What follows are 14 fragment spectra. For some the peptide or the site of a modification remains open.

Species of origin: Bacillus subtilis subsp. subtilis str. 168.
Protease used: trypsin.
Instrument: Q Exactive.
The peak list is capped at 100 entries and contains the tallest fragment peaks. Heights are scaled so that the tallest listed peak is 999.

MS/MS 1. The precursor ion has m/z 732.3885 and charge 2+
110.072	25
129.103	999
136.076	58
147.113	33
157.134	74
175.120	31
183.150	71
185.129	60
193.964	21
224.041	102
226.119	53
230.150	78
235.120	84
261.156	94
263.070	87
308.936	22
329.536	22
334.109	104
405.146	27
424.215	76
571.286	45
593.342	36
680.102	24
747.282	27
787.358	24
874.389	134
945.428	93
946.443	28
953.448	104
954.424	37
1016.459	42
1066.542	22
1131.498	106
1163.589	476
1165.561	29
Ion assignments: 175.12 [y1+], 593.34 [y5+], 953.45 [y8+], 1066.54 [y9+], 1163.59 [y10+]
Interpretation: ATKPIMNDTGFIR (confidence 90%)

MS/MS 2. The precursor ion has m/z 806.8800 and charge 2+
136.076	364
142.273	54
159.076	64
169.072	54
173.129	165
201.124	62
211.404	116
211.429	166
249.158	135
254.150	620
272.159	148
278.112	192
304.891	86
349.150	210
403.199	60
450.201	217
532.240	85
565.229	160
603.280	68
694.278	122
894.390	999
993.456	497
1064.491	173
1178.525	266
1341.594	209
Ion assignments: 450.20 [y3+], 565.23 [y4+], 694.28 [y5+], 894.39 [y7+], 993.46 [y8+], 1064.49 [y9+], 1178.53 [y10+], 1341.59 [y11+], 159.08 [b2+], 272.16 [b3+], 254.15 [b3-H2O+], 532.24 [b5-NH3+], 603.28 [b6-NH3+], 173.13 [internal-SI-CO], 201.12 [internal-SI], 278.11 [internal-YN], 349.15 [internal-YNA], 136.08 [imm Y]
Interpretation: ASIYNAVSLEDC[+71.0371]EK (confidence 90%)

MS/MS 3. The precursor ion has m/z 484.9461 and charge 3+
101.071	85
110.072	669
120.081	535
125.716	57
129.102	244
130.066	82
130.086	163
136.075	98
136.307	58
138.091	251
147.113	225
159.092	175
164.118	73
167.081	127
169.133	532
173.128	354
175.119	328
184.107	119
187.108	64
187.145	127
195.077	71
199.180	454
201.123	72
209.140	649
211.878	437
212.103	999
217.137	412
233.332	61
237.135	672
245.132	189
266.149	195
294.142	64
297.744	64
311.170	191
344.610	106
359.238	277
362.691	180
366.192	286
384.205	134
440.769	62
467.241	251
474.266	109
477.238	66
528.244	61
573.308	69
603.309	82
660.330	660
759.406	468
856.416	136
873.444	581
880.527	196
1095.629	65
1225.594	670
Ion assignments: 147.11 [y1+], 880.53 [y8+], 440.77 [y8++], 1095.63 [y10+], 245.13 [b2+], 573.31 [b5+], 129.10 [y1-H2O+], 130.09 [y1-NH3+], 217.14 [a2+], 101.07 [imm Q], 110.07 [imm H]
Interpretation: LMISQPSVSLHIK (confidence 90%)

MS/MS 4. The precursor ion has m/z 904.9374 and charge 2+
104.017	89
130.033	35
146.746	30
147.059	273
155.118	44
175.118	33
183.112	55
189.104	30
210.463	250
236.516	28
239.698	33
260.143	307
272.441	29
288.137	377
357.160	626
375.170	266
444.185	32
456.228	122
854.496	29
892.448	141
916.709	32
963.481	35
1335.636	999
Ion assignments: 175.12 [y1+], 892.45 [y7+], 963.48 [y8+], 1335.64 [y12+], 288.14 [b2+], 375.17 [b3+], 357.16 [b3-H2O+], 456.23 [b4-H2O+], 147.06 [a1+], 260.14 [a2+]
Interpretation: C[+71.0371]LSVPSGMAPITYNER (confidence 90%)

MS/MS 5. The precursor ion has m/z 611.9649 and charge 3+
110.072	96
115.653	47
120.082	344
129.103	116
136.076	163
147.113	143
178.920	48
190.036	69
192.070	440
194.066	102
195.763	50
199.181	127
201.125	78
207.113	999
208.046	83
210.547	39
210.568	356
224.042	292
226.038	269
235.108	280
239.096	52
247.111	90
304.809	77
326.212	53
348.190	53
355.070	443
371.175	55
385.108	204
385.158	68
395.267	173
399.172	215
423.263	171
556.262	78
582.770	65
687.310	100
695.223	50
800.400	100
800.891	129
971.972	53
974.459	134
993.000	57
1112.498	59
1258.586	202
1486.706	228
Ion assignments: 147.11 [y1+], 974.46 [y7+], 556.26 [y8++], 1258.59 [y9+], 687.31 [y10++], 1486.71 [y11+], 800.40 [y12++], 235.11 [b2+], 348.19 [b3+], 129.10 [y1-H2O+], 207.11 [a2+], 110.07 [imm H], 120.08 [imm F], 136.08 [imm Y]
Interpretation: SFIIDFHEYRESYK (confidence 99%)

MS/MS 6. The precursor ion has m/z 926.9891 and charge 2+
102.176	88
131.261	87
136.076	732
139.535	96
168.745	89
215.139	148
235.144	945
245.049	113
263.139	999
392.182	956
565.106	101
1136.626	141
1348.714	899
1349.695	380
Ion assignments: 1136.63 [y10+], 1348.71 [y12+], 263.14 [b2+], 392.18 [b3+], 1349.70 [b12+], 235.14 [a2+], 136.08 [imm Y]
Interpretation: YVELPDAYISVVESLR (confidence 90%)

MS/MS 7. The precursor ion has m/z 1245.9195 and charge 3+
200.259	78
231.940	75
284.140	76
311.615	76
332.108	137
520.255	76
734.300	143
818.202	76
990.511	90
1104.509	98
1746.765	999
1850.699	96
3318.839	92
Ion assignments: 520.26 [y4+], 1746.77 [y14+], 332.11 [b3+], 734.30 [b7-H2O+], 284.14 [internal-PW]
Interpretation: DTDFSSVELQIANGSVNIVPWEDDDIRAEC[+71.0371]QAK (confidence 60%)

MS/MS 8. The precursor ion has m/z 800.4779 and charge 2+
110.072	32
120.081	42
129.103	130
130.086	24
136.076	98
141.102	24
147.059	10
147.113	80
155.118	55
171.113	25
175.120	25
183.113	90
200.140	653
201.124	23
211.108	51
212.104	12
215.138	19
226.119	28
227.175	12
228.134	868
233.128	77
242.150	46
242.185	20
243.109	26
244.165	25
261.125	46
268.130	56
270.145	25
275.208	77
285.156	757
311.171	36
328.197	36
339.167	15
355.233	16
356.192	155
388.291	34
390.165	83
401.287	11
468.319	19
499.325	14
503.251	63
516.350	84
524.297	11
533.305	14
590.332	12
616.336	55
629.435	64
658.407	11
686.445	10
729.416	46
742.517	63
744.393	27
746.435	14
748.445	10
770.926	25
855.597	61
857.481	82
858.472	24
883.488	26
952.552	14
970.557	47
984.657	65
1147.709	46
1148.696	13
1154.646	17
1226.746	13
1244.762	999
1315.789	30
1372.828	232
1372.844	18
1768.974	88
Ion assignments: 147.11 [y1+], 275.21 [y2+], 388.29 [y3+], 516.35 [y4+], 629.44 [y5+], 742.52 [y6+], 855.60 [y7+], 984.66 [y8+], 1147.71 [y9+], 1244.76 [y10+], 1315.79 [y11+], 658.41 [y11++], 1372.83 [y12+], 228.13 [b2+], 285.16 [b3+], 356.19 [b4+], 129.10 [y1-H2O+], 130.09 [y1-NH3+], 499.33 [y4-NH3+], 1226.75 [y10-H2O+], 211.11 [b2-NH3+], 268.13 [b3-NH3+], 339.17 [b4-NH3+], 200.14 [a2+], 328.20 [a4+], 171.11 [internal-LG], 226.12 [internal-GAP], 227.18 [internal-LL], 233.13 [internal-PY-CO], 242.15 [internal-LQ], 242.19 [internal-IK], 261.13 [internal-PY], 355.23 [internal-LLQ], 390.17 [internal-PYE], 468.32 [internal-LLLQ], 503.25 [internal-PYEL], 616.34 [internal-PYELL], 729.42 [internal-PYELLL], 136.08 [imm Y]
Interpretation: NLGAPYELLLQIKK (confidence 99%)

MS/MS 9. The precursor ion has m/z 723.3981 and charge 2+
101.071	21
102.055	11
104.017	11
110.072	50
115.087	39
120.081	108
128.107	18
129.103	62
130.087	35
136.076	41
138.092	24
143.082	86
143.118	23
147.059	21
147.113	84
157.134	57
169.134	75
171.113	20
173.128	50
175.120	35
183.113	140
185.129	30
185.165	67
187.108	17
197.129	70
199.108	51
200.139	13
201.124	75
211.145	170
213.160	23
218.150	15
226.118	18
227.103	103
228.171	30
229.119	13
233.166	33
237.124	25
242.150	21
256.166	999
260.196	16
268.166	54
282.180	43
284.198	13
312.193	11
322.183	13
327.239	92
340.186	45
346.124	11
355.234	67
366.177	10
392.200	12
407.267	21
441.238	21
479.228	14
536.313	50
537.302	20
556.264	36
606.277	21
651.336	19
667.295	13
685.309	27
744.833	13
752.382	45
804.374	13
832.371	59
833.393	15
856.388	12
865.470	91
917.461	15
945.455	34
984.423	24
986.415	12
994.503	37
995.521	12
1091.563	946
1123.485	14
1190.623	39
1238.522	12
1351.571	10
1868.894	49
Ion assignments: 147.11 [y1+], 260.20 [y2+], 407.27 [y3+], 536.31 [y4+], 651.34 [y5+], 752.38 [y6+], 865.47 [y7+], 994.50 [y8+], 1091.56 [y9+], 1190.62 [y10+], 143.08 [b2+], 256.17 [b3+], 355.23 [b4+], 129.10 [y1-H2O+], 130.09 [y1-NH3+], 115.09 [a2+], 228.17 [a3+], 327.24 [a4+], 157.13 [internal-AI-CO], 169.13 [internal-VP-CO], 185.13 [internal-AI], 185.17 [internal-IV-CO], 197.13 [internal-VP], 199.11 [internal-PE-CO], 213.16 [internal-IV], 227.10 [internal-PE], 284.20 [internal-AIV], 340.19 [internal-PEL], 346.12 [internal-TDE], 441.24 [internal-PELT], 556.26 [internal-PELTD], 685.31 [internal-PELTDE], 102.06 [imm E], 120.08 [imm F]
Interpretation: AAIVPELTDEFIK (confidence 99%)

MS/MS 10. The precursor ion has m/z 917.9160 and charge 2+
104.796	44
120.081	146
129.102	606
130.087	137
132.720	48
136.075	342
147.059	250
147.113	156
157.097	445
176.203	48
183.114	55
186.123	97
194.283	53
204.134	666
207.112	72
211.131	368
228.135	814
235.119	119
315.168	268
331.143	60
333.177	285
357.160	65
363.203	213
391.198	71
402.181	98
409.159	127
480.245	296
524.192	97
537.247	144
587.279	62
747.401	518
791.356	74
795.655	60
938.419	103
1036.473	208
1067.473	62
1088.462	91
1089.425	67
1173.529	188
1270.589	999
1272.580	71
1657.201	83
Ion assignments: 147.11 [y1+], 204.13 [y2+], 333.18 [y3+], 480.25 [y4+], 747.40 [y7+], 1036.47 [y9+], 1173.53 [y10+], 1270.59 [y11+], 157.10 [b2+], 228.14 [b3+], 391.20 [b4+], 130.09 [y1-NH3+], 186.12 [y2-H2O+], 315.17 [y3-H2O+], 129.10 [a2+], 363.20 [a4+], 235.12 [internal-PH], 524.19 [internal-PHC[+71.0371]D], 120.08 [imm F], 136.08 [imm Y]
Interpretation: GVAYC[+71.0371]PHC[+71.0371]DGPLFEGK (confidence 90%)

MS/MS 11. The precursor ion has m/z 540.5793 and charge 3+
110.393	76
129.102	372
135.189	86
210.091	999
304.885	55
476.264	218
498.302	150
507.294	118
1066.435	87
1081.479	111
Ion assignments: 476.26 [y4+], 129.10 [y1-H2O+]
Interpretation: EMGSYALDNYTEVK (confidence 60%)

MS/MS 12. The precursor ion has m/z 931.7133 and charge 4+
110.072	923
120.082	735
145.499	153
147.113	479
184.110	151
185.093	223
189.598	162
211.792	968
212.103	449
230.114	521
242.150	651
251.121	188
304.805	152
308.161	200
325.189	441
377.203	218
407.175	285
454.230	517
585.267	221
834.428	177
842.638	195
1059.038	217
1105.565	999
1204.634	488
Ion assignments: 147.11 [y1+], 377.20 [y3+], 834.43 [y7+], 1105.57 [y10+], 1204.63 [y11+], 230.11 [b2+], 212.10 [b2-H2O+], 325.19 [b3-H2O+], 454.23 [b4-NH3+], 585.27 [b5-NH3+], 242.15 [internal-IQ], 407.18 [internal-QMF], 110.07 [imm H], 120.08 [imm F]
Interpretation: QTIQMFIDGAFDELHLVYNHFVSAITQEVTEK (confidence 60%)

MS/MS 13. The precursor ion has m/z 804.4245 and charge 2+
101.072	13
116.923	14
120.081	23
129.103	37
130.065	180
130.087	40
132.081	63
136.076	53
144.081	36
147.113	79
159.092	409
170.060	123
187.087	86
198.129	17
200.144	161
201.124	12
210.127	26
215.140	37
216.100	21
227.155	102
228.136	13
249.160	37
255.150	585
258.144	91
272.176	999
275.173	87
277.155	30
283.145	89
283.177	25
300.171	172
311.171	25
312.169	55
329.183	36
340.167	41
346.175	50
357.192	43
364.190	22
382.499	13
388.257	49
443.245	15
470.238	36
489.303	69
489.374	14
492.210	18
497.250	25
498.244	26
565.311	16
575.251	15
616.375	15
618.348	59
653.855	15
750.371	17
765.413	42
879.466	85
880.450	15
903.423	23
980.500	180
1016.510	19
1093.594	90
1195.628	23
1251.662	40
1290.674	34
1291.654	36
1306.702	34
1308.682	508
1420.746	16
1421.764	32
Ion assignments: 147.11 [y1+], 275.17 [y2+], 388.26 [y3+], 489.30 [y4+], 618.35 [y5+], 765.41 [y6+], 879.47 [y7+], 980.50 [y8+], 1093.59 [y9+], 1251.66 [y11+], 1308.68 [y12+], 1421.76 [y13+], 300.17 [b2+], 357.19 [b3+], 129.10 [y1-H2O+], 130.09 [y1-NH3+], 258.14 [y2-NH3+], 1290.67 [y12-H2O+], 1291.65 [y12-NH3+], 497.25 [b5-H2O+], 272.18 [a2+], 215.14 [internal-TL], 216.10 [internal-TN], 228.14 [internal-LGG], 311.17 [internal-LTN-H2O], 329.18 [internal-LTN], 492.21 [internal-TNFE], 101.07 [imm Q], 120.08 [imm F], 159.09 [imm W]
Interpretation: WLGGTLTNFETIQK (confidence 99%)

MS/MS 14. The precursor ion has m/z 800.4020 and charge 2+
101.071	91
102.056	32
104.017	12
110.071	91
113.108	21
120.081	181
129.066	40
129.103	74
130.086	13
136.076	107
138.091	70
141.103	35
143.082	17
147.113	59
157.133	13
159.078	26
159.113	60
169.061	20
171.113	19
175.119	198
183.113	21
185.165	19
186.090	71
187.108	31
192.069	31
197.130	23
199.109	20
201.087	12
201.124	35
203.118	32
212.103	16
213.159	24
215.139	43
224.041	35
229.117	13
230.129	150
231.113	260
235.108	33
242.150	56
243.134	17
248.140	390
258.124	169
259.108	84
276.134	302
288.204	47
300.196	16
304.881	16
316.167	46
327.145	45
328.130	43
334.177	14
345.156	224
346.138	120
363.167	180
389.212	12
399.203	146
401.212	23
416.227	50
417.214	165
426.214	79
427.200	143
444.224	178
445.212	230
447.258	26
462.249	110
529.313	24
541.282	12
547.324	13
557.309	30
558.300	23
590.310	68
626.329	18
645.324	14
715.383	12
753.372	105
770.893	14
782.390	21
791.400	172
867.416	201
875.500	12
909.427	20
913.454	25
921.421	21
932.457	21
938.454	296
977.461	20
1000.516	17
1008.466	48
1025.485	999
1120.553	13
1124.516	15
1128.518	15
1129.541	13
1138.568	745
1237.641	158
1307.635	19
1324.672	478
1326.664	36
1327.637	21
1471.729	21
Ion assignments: 175.12 [y1+], 288.20 [y2+], 462.25 [y3+], 590.31 [y4+], 753.37 [y5+], 867.42 [y6+], 938.45 [y7+], 1025.49 [y8+], 1237.64 [y10+], 1324.67 [y11+], 1471.73 [y12+], 276.13 [b2+], 363.17 [b3+], 921.42 [y7-NH3+], 1008.47 [y8-NH3+], 1307.64 [y11-NH3+], 258.12 [b2-H2O+], 259.11 [b2-NH3+], 345.16 [b3-H2O+], 346.14 [b3-NH3+], 444.22 [b4-H2O+], 445.21 [b4-NH3+], 557.31 [b5-H2O+], 645.32 [b6-NH3+], 715.38 [b7-H2O+], 1120.55 [b10-H2O+], 101.07 [a1+], 248.14 [a2+], 791.40 [p-H2O++], 159.08 [internal-SA], 159.11 [internal-SV-CO], 183.11 [internal-LS-H2O], 185.17 [internal-VL-CO], 187.11 [internal-SV], 201.12 [internal-LS], 213.16 [internal-VL], 235.11 [internal-FS], 316.17 [internal-FSV-H2O], 334.18 [internal-FSV], 447.26 [internal-FSVL], 120.08 [imm F], 136.08 [imm Y]
Interpretation: QFSVLSANYQC[+71.0371]IR (confidence 90%)